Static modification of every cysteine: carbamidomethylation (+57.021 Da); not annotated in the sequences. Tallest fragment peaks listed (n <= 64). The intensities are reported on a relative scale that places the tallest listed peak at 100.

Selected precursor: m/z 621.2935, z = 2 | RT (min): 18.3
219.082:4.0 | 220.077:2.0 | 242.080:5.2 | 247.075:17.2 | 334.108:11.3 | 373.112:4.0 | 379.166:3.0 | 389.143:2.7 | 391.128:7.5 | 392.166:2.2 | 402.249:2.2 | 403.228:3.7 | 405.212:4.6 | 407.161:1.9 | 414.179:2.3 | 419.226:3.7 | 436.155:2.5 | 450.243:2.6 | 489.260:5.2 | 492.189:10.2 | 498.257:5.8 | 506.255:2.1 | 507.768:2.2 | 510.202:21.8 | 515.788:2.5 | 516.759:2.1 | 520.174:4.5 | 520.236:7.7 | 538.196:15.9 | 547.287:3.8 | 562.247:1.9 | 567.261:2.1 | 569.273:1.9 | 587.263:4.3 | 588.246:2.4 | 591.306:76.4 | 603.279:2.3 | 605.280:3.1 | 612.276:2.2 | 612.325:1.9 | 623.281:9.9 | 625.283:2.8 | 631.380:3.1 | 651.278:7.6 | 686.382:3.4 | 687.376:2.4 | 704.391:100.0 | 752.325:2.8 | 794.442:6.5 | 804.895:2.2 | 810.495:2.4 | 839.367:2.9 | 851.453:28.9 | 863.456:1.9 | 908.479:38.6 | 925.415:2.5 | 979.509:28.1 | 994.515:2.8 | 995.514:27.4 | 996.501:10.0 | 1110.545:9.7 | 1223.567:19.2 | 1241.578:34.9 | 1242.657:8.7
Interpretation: MDSGFLTSIDR
P(correct): 99%
Modified residues: none | Matched intensity: 72% | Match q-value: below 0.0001 | Protein: Miro domain protein (Amuc_1762, B2UMM4) | Residues: 268-278
Assigned peaks: 403.228 is y3 | 591.306 is y5 | 704.391 is y6 | 851.453 is y7 | 908.479 is y8 | 995.514 is y9 | 498.257 is y9²⁺ | 1110.545 is y10 | 247.075 is b2 | 334.108 is b3 | 391.128 is b4 | 538.196 is b5 | 651.278 is b6 | 752.325 is b7 | 839.367 is b8 | 686.382 is y6-H2O | 687.376 is y6-NH3 | 489.260 is y9-H2O²⁺ | 373.112 is b4-H2O | 219.082 is a2 | 510.202 is a5 | 623.281 is a6 | 1241.578 is parent | 405.212 is int. SGFL | 419.226 is int. GFLT

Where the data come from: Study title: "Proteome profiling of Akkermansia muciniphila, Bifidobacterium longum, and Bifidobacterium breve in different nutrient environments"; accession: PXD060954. Taxon: Akkermansia muciniphila ATCC BAA-835. Conditions of this sample: strain: ATCC BAA-835; treatment: monoculture; medium: BHI base medium; material: cell pellet; time: 24 h. Protease: trypsin. Instrument for these spectra: timsTOF Pro.